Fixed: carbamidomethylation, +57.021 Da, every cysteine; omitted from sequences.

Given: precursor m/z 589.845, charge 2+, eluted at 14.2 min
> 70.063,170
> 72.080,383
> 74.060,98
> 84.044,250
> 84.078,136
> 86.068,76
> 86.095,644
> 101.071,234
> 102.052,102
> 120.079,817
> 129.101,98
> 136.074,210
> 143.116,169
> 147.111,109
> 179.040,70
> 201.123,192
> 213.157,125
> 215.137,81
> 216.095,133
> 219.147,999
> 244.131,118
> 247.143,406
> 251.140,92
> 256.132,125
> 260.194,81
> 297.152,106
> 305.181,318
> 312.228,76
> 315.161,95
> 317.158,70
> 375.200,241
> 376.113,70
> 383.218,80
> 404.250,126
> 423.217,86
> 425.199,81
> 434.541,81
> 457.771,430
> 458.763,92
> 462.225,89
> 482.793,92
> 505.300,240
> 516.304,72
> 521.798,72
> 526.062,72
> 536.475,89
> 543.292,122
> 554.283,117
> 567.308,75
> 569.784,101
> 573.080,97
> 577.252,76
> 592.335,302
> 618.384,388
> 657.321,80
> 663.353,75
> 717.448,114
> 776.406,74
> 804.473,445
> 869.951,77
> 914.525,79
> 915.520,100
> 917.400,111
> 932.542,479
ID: FVQSVLTVSAK
Estimated probability: 0.99
Mods: none
Elemental formula: C54H91N13O16
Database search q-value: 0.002
Precursor neutral mass: 1177.675 Da
Specificity: one end was not made by the enzyme
Ion assignments: a2 = 219.147, Imm-F = 120.079, Imm-L/I = 86.095, y9 = 932.542, y8 = 804.473, y9-18^2+ = 457.771, b2 = 247.143, y6 = 618.384, Imm-V = 72.080, y3 = 305.181, Imm-Q-17 = 84.044, b3 = 375.200, y5 = 505.300, Imm-Q = 101.071, y2-17 = 201.123, int. QS = 216.095, y4 = 404.250, int. VL = 213.157, b5-18 = 543.292, y7 = 717.448, y1 = 147.111, y9-17 = 915.520, y1-18 = 129.101, Imm-T = 74.060, int. LT = 215.137, y9-18 = 914.525, y10^2+ = 516.304

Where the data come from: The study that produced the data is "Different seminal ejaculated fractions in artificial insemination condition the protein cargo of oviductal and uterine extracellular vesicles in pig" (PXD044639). Source species: Sus scrofa domesticus. Sample details: strain: Large White x Landrace crossbred sows; time: day 6 after onset of estrus or insemination; method: Agilent 6550 Q-TOF, reversed-phase C18, positive ESI, auto MS/MS. Proteolytic enzyme: trypsin. Fragmented using CID.